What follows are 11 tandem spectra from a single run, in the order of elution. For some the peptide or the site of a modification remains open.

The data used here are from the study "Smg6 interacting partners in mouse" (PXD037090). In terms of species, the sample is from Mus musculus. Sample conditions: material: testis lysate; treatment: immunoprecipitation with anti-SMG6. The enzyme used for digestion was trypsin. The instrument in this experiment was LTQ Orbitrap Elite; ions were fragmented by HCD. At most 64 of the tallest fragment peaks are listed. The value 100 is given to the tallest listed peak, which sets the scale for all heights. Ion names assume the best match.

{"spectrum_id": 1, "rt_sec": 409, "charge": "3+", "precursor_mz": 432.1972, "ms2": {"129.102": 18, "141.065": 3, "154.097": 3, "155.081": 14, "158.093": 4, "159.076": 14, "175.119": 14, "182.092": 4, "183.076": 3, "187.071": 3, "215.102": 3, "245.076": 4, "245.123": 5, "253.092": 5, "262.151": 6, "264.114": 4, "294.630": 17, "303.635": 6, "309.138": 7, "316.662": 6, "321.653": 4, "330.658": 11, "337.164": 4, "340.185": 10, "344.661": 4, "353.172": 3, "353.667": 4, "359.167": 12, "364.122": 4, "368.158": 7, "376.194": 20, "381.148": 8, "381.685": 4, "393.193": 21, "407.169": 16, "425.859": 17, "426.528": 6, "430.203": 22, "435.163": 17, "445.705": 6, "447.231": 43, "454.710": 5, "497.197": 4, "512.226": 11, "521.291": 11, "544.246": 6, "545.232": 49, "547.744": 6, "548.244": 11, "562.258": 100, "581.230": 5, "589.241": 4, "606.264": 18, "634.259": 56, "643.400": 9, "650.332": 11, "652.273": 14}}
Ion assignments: y1 at 175.119; y3 at 393.193; y4 at 521.291; y5 at 650.332; y7^2+ at 454.710; y8^2+ at 512.226; y9^2+ at 547.744; y1-17 at 158.093; y5-18^2+ at 316.662; y7-18^2+ at 445.705; b2-18 at 182.092; b2-17 at 183.076; b4-18 at 368.158; b5-18 at 497.197; precursor-18^3+ at 425.859; y9^2+ isotope at 548.244
Peptide call: QAADEEEKSMR picked at isotope +1 (prob. 0.99)
Mods: none
Source protein: Protein PRRC2A (Prrc2a, Q7TSC1)
Protein positions: 812-822
Taxon: Mus musculus
Order not fixed by the main ion series: Q1-A2, S9-M10

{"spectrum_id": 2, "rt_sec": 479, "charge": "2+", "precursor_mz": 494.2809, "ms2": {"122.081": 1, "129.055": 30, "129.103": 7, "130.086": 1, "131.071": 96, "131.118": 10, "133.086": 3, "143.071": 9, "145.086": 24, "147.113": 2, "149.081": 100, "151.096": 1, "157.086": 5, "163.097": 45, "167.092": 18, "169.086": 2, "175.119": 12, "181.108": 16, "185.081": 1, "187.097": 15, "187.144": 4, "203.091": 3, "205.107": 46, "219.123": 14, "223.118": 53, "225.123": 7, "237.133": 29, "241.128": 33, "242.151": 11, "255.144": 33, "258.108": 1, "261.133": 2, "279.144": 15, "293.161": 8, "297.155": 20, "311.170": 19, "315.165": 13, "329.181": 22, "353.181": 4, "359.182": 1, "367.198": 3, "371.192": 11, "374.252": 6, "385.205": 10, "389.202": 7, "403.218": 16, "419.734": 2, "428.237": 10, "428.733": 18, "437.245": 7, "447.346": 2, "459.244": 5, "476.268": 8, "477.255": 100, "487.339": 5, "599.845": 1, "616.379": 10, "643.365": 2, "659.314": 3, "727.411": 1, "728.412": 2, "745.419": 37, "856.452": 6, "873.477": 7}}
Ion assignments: y1 at 175.119; y3 at 374.252; y4 at 487.339; y5 at 616.379; y6 at 745.419; y7 at 873.477; y7^2+ at 437.245; b2 at 242.151; b3 at 371.192; y6-18 at 727.411; y7-17 at 856.452; y7-18^2+ at 428.237; y7-17^2+ at 428.733; b2-17 at 225.123; b3-18 at 353.181; y6-18 isotope at 728.412
Peptide call: IQEELAKR picked at isotope +1 (prob. 0.85)
Mods: none
Source protein: UPF0561 protein C2orf68 homolog (Q149G0)
Protein positions: 155-162
Taxon: Mus musculus
Order not fixed by the main ion series: A6-K7

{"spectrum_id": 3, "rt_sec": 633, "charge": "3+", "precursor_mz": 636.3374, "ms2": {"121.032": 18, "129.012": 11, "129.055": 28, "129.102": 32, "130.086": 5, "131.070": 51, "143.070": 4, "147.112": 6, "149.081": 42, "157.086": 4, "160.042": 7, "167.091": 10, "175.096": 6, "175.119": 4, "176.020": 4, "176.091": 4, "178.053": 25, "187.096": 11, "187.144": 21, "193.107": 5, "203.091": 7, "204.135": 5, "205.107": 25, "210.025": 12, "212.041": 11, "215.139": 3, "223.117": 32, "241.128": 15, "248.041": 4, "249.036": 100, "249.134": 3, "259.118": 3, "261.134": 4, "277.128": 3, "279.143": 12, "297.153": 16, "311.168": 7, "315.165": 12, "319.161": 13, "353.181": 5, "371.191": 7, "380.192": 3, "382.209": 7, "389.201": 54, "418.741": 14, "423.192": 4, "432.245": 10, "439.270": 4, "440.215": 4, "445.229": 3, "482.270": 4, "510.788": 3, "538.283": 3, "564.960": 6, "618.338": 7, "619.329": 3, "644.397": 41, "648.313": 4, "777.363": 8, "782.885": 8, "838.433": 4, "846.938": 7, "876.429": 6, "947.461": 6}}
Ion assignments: no ion series assigned
Peptide call: no peptide assigned

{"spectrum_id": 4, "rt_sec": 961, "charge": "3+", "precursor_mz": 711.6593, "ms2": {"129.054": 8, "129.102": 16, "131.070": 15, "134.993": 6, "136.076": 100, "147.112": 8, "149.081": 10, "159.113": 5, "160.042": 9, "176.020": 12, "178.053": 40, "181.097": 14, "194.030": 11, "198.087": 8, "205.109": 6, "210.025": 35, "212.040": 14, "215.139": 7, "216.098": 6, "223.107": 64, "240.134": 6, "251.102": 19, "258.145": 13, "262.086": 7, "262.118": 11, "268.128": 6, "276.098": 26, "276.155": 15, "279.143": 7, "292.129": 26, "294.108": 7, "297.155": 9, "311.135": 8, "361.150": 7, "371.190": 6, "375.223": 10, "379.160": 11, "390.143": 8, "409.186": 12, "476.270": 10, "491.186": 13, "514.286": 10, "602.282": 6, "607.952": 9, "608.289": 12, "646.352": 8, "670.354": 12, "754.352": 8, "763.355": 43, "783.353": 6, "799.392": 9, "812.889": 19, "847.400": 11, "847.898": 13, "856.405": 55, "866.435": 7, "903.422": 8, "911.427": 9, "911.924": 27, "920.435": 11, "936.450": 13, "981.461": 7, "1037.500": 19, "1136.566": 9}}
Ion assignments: y1 at 147.112; y2 at 276.155; y3 at 375.223; y4 at 476.270; y6 at 670.354; y7 at 799.392; y8 at 936.450; y9 at 1037.500; y10 at 1136.566; y13^2+ at 763.355; y14^2+ at 812.889; y15^2+ at 856.405; y16^2+ at 920.435; b2 at 294.108; y1-18 at 129.102; y2-18 at 258.145; y13-18^2+ at 754.352; y15-18^2+ at 847.400; y15-17^2+ at 847.898; y16-18^2+ at 911.427; y16-17^2+ at 911.924; b2-18 at 276.098; b4-18 at 491.186; QS-18 internal at 198.087; QS internal at 216.098; TC(cam) internal at 262.086; YQ internal at 292.129; VTC(cam) internal at 361.150; YQS internal at 379.160; TC(cam)Q internal at 390.143; Imm-Y at 136.076
Peptide call: (carb)-SYQSVTC(cam)QVTHEGHTVEK (prob. 0.85)
Mods: carbamylation on the N-terminus and carbamidomethylation on C7
Error: -1.5 ppm
Order not fixed by the main ion series: S1-Y2, T6-Q8, G13-H14

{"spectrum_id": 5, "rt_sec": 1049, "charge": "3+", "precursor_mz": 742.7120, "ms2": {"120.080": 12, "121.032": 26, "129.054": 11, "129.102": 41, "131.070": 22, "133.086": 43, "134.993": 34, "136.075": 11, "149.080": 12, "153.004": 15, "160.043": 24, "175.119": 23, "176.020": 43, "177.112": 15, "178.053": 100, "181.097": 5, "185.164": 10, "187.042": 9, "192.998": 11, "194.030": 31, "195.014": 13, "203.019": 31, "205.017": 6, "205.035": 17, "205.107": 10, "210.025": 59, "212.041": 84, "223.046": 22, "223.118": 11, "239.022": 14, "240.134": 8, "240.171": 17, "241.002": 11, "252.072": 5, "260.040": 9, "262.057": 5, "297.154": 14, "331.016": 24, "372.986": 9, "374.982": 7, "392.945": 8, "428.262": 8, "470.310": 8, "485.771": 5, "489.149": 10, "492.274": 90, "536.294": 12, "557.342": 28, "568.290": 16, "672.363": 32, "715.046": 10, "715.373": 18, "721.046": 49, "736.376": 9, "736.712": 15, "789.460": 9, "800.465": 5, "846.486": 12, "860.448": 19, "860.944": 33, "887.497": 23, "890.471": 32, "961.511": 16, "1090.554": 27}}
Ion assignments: y1 at 175.119; y4 at 470.310; y5 at 557.342; y6 at 672.363; y7 at 800.465; y8 at 887.497; y10^2+ at 568.290; b4 at 428.262; b8 at 890.471; b9 at 961.511; b10 at 1090.554; y10-64^2+ at 536.294; precursor-64^3+ at 721.046; precursor-18^3+ at 736.376; precursor-17^3+ at 736.712; Imm-F at 120.080
Peptide call: SALRVTFDAETM(ox)SKDSPVVR picked at isotope +1 (prob. 0.99)
Mods: oxidation on M12
Source protein: Telomerase-binding protein EST1A (Smg6, P61406)
Protein positions: 347-366
Taxon: Mus musculus
Order not fixed by the main ion series: S1-R4, V5-D8, T11-M12, P17-V19

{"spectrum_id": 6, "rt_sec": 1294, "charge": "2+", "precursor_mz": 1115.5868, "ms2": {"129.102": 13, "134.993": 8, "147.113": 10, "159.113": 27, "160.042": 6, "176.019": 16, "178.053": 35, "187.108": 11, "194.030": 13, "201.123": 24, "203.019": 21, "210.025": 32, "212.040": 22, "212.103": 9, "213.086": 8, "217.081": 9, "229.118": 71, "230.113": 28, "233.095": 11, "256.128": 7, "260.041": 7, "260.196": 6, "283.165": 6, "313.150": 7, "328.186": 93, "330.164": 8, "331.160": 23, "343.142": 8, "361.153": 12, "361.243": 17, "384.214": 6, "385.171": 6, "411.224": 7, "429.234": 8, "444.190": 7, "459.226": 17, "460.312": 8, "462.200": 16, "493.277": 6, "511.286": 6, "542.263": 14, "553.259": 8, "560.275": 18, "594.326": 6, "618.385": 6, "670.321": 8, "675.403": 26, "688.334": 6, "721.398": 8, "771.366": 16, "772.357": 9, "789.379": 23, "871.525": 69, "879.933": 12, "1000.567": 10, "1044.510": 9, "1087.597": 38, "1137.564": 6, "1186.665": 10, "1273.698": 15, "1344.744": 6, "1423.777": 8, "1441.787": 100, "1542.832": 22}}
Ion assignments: no ion series assigned
Peptide call: unassigned

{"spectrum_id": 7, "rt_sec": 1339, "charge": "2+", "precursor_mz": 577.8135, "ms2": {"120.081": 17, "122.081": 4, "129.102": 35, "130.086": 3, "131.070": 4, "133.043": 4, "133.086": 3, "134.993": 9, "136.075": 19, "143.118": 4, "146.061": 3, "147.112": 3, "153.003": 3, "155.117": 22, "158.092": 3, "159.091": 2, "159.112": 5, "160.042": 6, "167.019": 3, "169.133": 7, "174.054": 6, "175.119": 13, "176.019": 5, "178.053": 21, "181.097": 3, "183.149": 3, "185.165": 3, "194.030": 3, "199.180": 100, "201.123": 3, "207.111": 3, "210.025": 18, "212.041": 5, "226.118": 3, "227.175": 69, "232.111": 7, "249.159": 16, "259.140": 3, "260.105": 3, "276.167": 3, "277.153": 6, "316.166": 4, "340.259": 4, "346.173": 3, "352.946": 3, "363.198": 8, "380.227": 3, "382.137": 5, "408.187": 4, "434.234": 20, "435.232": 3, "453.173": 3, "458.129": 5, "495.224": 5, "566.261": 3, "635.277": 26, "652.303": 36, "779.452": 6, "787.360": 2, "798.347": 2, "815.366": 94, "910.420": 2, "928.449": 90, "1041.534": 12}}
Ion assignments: y1 at 175.119; y2 at 276.167; y3 at 363.198; y4 at 434.234; y5 at 652.303; y6 at 815.366; y6^2+ at 408.187; y7 at 928.449; y8 at 1041.534; b2 at 227.175; b3 at 340.259; y1-17 at 158.092; y2-17 at 259.140; y3-17 at 346.173; y5-17 at 635.277; y6-17 at 798.347; a2 at 199.180; IY-28 internal at 249.159; IY internal at 277.153; YW(diox) internal at 382.137; YW(diox)A internal at 453.173; IYW(diox) internal at 495.224; IYW(diox)A internal at 566.261; Imm-Y at 136.075; Imm-W at 159.091
Peptide call: LLIYW(diox)ASTR (prob. 0.90)
Mods: dioxidation on W5
Error: -0.6 ppm
Order not fixed by the main ion series: none

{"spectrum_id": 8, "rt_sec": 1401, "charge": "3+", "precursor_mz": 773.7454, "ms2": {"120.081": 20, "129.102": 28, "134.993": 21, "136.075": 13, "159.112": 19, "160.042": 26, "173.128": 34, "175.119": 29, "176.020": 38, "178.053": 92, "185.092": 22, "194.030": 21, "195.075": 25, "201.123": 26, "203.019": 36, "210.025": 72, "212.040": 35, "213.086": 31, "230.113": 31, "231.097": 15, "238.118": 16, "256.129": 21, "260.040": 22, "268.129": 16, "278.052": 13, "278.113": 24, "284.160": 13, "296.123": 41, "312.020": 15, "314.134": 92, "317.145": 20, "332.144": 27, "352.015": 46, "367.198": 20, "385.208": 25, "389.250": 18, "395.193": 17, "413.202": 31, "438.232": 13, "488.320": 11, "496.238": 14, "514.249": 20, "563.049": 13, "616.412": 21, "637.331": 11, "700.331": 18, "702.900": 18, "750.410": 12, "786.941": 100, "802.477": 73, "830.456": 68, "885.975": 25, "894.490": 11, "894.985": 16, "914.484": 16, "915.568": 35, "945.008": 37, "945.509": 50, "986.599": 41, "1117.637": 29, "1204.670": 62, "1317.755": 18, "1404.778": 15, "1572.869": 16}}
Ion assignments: y1 at 175.119; y3 at 389.250; y4 at 488.320; y5 at 616.412; y7 at 802.477; y8 at 915.568; y9 at 986.599; y10 at 1117.637; y11 at 1204.670; y12 at 1317.755; y13 at 1404.778; y13^2+ at 702.900; y15 at 1572.869; y15^2+ at 786.941; y16^2+ at 830.456; y17^2+ at 894.490; y18^2+ at 945.008; b2 at 231.097; b3 at 332.144; y17-17^2+ at 885.975; b2-18 at 213.086; b3-18 at 314.134; b4-18 at 413.202; b5-18 at 514.249; TV-28 internal at 173.128; SP internal at 185.092; TV internal at 201.123; TQ internal at 230.113; SPA-18 internal at 238.118; SPA internal at 256.129; TQS internal at 317.145; y17^2+ isotope at 894.985; y18^2+ isotope at 945.509
Peptide call: ETTVTQSPASLSMAIGEKVTIR (prob. 0.99)
Mods: none
Error: -0.3 ppm
Source protein: Immunoglobulin kappa variable 17-121 (Igkv17-121, A0A0G2JFA8)
Protein positions: 23-44
Taxon: Mus musculus
Order not fixed by the main ion series: E1-T2, P8-A9, G16-E17, T20-I21

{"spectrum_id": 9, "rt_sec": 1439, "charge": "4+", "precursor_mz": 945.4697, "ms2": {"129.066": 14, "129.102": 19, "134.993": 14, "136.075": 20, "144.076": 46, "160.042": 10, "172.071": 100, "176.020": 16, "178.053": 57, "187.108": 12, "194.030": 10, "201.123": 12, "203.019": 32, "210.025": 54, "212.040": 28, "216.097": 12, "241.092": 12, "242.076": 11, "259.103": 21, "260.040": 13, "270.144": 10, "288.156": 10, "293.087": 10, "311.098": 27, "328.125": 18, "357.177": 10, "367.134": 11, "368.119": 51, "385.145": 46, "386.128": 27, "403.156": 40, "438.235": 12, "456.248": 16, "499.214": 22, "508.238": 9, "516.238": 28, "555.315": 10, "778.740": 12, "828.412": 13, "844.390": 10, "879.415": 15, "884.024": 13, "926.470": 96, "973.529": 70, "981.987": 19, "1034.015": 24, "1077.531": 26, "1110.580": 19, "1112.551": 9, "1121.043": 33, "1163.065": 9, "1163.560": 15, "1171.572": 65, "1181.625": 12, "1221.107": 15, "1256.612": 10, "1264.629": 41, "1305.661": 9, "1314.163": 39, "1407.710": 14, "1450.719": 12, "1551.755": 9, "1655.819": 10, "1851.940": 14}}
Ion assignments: y9 at 973.529; y10 at 1110.580; y11 at 1181.625; y15 at 1655.819; y15^2+ at 828.412; y17 at 1851.940; y17^2+ at 926.470; y19^2+ at 1034.015; y20^2+ at 1077.531; y21^2+ at 1121.043; y22^2+ at 1171.572; y23^2+ at 1221.107; y24^2+ at 1264.629; y25^2+ at 1314.163; y28^2+ at 1450.719; b1 at 172.071; b2 at 259.103; b4 at 403.156; b5 at 516.238; b8 at 879.415; y1-18 at 129.102; y18-17^2+ at 981.987; y22-17^2+ at 1163.065; b2-18 at 241.092; b2-17 at 242.076; b3-18 at 328.125; b4-18 at 385.145; b4-17 at 386.128; b5-17 at 499.214; a1 at 144.076; SV internal at 187.108; SL internal at 201.123; SQ internal at 216.097; PAT internal at 270.144; SLS internal at 288.156; Imm-Y at 136.075; y22-17^2+ isotope at 1163.560
Peptide call: (carb)-QSSGLYSLSSVVSVTSSSQPVTC(cam)NVAHPATNTKVDK (prob. 0.40)

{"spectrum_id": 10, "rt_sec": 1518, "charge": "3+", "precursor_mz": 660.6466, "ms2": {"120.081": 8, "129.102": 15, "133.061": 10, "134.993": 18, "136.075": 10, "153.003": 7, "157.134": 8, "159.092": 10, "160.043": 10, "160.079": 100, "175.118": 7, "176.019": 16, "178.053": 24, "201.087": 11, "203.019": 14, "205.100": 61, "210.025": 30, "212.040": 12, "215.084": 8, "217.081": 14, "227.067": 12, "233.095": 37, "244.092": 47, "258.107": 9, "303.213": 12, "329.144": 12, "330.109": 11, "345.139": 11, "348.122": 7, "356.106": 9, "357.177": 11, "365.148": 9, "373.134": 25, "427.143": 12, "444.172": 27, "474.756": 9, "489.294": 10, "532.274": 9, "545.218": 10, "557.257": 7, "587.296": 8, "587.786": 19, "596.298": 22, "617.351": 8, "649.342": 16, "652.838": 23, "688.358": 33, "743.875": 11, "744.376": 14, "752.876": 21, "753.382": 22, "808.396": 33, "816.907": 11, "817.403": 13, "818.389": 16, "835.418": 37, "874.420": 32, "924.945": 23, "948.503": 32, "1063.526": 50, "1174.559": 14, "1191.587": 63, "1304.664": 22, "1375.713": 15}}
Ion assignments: y2 at 303.213; y3 at 489.294; y4 at 617.351; y5 at 835.418; y6 at 948.503; y6^2+ at 474.756; y7 at 1063.526; y7^2+ at 532.274; y8 at 1191.587; y8^2+ at 596.298; y9 at 1304.664; y9^2+ at 652.838; y10 at 1375.713; y10^2+ at 688.358; y11^2+ at 752.876; y12^2+ at 816.907; y13^2+ at 874.420; y14^2+ at 924.945; b2 at 233.095; b3 at 348.122; y1-18 at 129.102; y5-17 at 818.389; y8-17 at 1174.559; y8-18^2+ at 587.296; y8-17^2+ at 587.786; y11-18^2+ at 743.875; y12-17^2+ at 808.396; b2-18 at 215.084; b3-18 at 330.109; a2 at 205.100; EA internal at 201.087; TD internal at 217.081; DQ internal at 244.092; QE internal at 258.107; QEA internal at 329.144; TDQ internal at 345.139; IQD internal at 357.177; DQE internal at 373.134; DQEA internal at 444.172; Imm-W at 159.092; y11-18^2+ isotope at 744.376; y11^2+ isotope at 753.382; y12^2+ isotope at 817.403
Peptide call: MTDQEAIQDLW(diox)QWRK (prob. 0.85); or MTDQEAIQDLWQW(diox)RK (prob. 0.05)
Localization is not certain.
Mods: dioxidation on W11
Error: -1.4 ppm
Source protein: Nucleophosmin (Npm1, Q61937)
Protein positions: 276-290
Taxon: Mus musculus
Order not fixed by the main ion series: R14-K15

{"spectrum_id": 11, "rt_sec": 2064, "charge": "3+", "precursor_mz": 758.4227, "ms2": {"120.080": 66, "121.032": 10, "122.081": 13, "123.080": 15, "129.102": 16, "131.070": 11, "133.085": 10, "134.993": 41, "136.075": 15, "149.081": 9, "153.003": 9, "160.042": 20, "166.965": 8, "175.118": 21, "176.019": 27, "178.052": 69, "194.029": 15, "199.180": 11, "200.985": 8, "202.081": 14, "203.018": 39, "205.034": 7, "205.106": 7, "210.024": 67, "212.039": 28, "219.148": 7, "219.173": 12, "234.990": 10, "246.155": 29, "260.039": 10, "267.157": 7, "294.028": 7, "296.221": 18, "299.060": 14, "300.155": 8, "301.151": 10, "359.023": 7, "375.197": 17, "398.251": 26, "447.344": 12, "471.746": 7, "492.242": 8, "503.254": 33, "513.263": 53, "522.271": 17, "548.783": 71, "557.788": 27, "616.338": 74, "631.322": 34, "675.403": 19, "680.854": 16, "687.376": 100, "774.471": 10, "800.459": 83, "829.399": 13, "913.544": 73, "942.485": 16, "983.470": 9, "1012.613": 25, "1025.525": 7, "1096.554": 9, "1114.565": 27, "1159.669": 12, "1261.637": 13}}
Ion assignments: y1 at 175.118; y2 at 246.155; y3 at 375.197; y4 at 503.254; y5 at 616.338; y6 at 687.376; y7 at 800.459; y8 at 913.544; y9 at 1012.613; y10 at 1159.669; b8 at 829.399; b9 at 942.485; b9^2+ at 471.746; b10^2+ at 522.271; b11 at 1114.565; b11^2+ at 557.788; b12 at 1261.637; b12^2+ at 631.322; b13^2+ at 680.854; b3-17^2+ at 149.081; b10-18 at 1025.525; b10-18^2+ at 513.263; b11-18 at 1096.554; b11-18^2+ at 548.783; AD(me)V internal at 300.155; Imm-F at 120.080
Peptide call: NAKEAD(me)VSLTAFVLIALQEAR (prob. 0.40); or NAK(me)EADVSLTAFVLIALQEAR (prob. 0.30); or NAKE(me)ADVSLTAFVLIALQEAR (prob. 0.15)
Localization is not certain.
Source protein: Complement C3 (C3, P01027)
Protein positions: 1135-1155
Taxon: Mus musculus